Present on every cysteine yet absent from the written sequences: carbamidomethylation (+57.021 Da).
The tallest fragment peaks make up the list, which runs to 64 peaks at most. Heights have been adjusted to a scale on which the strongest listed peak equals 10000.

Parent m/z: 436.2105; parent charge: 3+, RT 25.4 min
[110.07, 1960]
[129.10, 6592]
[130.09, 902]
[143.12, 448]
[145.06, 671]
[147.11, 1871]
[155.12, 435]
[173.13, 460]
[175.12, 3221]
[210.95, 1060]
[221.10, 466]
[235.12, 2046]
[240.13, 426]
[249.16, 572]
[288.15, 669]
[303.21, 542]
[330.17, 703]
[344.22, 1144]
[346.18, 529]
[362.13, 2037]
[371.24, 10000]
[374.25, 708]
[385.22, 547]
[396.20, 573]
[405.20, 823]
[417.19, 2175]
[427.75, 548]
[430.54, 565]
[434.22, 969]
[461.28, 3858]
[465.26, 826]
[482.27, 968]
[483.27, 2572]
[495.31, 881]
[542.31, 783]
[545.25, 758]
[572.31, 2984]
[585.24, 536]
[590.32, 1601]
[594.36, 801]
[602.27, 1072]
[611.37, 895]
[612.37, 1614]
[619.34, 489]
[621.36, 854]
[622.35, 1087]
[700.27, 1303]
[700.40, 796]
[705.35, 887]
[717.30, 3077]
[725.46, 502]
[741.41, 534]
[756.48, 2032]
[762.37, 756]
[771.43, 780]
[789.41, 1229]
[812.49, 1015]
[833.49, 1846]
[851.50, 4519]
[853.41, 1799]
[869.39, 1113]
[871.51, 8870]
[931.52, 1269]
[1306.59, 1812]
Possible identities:
1. RMEQGDESAKR	99%
Chemical formula: C50H87N19O20S | Monoisotopic mass: 1305.6095 Da | Precursor mass error: +0.1 ppm | Cleavages seen: 9 of 10 | Precursor neutral mass: 1305.610 Da
Peak assignments: {"y(1)": 175.12, "b(2)": 288.15, "y(2)": 303.21, "y(3)": 374.25, "b(3)": 417.19, "prec-NH3^3": 430.54, "y(4)": 461.28, "b(4)": 545.25, "y(5)-H2O": 572.31, "b(5)-NH3": 585.24, "y(5)": 590.32, "b(5)": 602.27, "b(6)-NH3": 700.27, "y(6)": 705.35, "b(6)": 717.30, "y(7)": 762.37}

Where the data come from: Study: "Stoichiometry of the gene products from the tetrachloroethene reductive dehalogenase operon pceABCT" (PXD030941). Proteins were cut into peptides with trypsin. Mass spectrometer used: Orbitrap Exploris 480.